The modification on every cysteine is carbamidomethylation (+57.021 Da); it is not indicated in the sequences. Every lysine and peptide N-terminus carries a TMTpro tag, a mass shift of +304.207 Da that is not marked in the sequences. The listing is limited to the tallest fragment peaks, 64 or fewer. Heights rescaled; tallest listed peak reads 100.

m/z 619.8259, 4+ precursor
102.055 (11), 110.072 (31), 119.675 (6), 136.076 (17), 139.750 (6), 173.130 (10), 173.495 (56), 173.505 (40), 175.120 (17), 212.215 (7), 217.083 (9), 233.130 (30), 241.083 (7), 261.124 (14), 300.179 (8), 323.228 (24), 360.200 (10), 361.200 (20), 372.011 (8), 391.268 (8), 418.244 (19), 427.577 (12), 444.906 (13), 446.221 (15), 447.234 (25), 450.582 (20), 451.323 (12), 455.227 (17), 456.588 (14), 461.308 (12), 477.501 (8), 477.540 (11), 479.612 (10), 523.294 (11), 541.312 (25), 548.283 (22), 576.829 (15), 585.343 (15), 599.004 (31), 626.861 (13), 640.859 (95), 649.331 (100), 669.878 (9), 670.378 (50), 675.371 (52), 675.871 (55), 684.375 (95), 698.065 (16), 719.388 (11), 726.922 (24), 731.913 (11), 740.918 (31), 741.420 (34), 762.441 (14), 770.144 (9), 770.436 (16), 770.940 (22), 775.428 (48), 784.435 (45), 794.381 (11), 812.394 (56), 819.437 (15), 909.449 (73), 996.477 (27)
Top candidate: GHLSRPEAQSLSPYTTSANR
Estimated probability: 0.99
Formula: C99[13C]7H171N31[15N]2O35 | Calculated monoisotopic mass: 2475.2791 Da | Error: -1.9 ppm | Matched intensity: 64% | Cleavages seen: 12 of 19 | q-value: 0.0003 | Protein's organism: Mus musculus | Measured neutral mass: 2475.274 Da | Residues whose order the peaks leave open: G1-E7, A18-N19
Fragment annotation: 102.055 = imm(E); 110.072 = imm(H); 136.076 = imm(Y); 175.120 = y1; 233.130 = internal-PY-CO; 261.124 = internal-PY; 360.200 = y3; 427.577 = b9^3+; 446.221 = y8-H2O^2+; 447.234 = y4; 455.227 = y8^2+; 456.588 = b10^3+; 523.294 = b12^3+; 541.312 = b7^2+; 548.283 = y5; 576.829 = b8^2+; 640.859 = b9^2+; 649.331 = y6; 675.371 = b10-H2O^2+; 675.871 = b10-H2O^2+ 13C; 684.375 = b10^2+; 731.913 = b11-H2O^2+; 740.918 = b11^2+; 741.420 = b11^2+ 13C; 775.428 = b12-H2O^2+; 784.435 = b12^2+; 794.381 = y7-H2O; 812.394 = y7; 909.449 = y8; 996.477 = y9

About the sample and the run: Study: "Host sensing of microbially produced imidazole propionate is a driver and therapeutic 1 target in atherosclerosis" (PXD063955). organism=Mus musculus. Digestion was done with trypsin. Acquired on Orbitrap Fusion with HCD.